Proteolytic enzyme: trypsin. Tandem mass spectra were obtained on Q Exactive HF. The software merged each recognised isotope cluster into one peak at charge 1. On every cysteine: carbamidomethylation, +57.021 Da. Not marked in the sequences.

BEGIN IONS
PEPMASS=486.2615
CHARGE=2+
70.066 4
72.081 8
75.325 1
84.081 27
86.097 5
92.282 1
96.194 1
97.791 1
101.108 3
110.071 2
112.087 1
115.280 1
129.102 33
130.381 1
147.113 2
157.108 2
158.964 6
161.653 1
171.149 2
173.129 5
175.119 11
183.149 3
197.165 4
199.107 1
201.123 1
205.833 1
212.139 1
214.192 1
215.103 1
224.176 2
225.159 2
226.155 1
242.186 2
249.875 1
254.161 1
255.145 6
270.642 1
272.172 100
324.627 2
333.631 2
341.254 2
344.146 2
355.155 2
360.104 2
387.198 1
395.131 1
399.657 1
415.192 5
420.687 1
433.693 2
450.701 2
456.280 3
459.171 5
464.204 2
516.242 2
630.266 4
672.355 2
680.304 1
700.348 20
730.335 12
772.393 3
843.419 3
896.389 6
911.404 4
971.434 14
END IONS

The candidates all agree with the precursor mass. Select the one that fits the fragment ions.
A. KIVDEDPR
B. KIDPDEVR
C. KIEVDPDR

Option A, KIVDEDPR. Series b and y, matched ions: 10 for A, 4 for B and 5 for C.

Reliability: 99%
Matched peaks:
| m/z | ion |
|---|---|
| 175.119 | y(1)+ +R |
| 272.172 | y(2)+ +P |
| 387.198 | y(3)+ +D |
| 516.242 | y(4)+ +E |
| 730.335 | y(6)+ +VD |
| 843.419 | y(7)+ +I |
| 242.186 | b(2)+ +KI |
| 341.254 | b(3)+ +V |
| 456.280 | b(4)+ +D |
| 700.348 | b(6)+ +ED |
| 157.108 | y(1)-H2O+ |
| 254.161 | y(2)-H2O+ |
| 255.145 | y(2)-NH3+ |
| 224.176 | b(2)-H2O+ |
| 225.159 | b(2)-NH3+ |
| 101.108 | a(1)+ |
| 214.192 | a(2)+ |
| 672.355 | a(6)+ |
| 215.103 | internal-VD |
| 344.146 | internal-VDE |
| 360.104 | internal-DED |
| 459.171 | internal-VDED |
| 70.066 | immonium P |
| 72.081 | immonium V |
| 84.081 | immonium K-NH3 |
| 86.097 | immonium L/I |
| 112.087 | immonium R-NH3 |